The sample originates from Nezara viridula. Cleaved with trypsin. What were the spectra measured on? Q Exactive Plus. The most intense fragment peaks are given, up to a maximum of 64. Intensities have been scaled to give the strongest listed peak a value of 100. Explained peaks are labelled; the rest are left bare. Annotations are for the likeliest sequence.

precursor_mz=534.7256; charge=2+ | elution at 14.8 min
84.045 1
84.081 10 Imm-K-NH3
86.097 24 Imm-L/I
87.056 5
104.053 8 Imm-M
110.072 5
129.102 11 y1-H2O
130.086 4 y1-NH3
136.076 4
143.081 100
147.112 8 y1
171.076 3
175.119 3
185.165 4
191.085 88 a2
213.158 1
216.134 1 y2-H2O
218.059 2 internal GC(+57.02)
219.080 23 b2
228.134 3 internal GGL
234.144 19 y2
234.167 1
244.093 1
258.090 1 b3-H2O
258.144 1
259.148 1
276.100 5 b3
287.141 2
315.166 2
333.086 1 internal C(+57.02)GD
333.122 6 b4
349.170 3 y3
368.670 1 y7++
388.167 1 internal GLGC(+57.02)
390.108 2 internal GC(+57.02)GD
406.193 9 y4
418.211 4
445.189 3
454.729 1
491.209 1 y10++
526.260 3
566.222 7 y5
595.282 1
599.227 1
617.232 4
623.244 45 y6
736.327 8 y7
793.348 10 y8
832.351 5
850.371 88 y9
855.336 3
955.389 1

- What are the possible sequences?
  SMGGLGC(+57.02)GDSK, 0.99